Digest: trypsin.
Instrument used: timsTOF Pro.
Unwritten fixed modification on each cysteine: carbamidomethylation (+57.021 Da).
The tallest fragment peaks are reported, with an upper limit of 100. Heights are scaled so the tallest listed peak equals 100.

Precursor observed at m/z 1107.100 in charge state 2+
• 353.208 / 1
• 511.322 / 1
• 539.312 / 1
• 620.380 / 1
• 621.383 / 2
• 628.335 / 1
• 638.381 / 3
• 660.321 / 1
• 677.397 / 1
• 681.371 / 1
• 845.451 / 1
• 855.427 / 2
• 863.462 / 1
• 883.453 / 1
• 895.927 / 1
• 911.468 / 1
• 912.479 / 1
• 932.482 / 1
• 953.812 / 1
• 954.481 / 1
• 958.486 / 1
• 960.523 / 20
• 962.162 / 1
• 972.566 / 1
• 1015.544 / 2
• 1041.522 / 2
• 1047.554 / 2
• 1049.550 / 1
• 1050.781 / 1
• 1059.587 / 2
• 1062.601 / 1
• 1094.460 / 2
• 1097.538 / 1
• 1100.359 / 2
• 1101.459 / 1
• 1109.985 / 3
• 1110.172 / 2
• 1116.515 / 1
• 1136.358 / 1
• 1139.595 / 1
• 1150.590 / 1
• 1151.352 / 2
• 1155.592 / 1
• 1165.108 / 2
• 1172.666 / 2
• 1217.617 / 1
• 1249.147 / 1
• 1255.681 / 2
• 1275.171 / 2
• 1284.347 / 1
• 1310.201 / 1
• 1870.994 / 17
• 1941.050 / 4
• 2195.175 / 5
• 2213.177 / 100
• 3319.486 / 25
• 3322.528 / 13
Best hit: LASAPVVGCWLVPFQALTQR (strong, 90%)
Modifications: only the fixed ones | Formula: C102H161N27O26S | Intensity explained: 61%
Marked peaks:
- 511.322: a6
- 539.312: b6
- 620.380: b7-H2O
- 638.381: b7
- 677.397: b8-H2O
- 845.451: y7-H2O
- 855.427: b9
- 863.462: y7
- 960.523: y8
- 1041.522: b10
- 1059.587: y9
- 1172.666: y10
- 1870.994: y16
- 2213.177: prec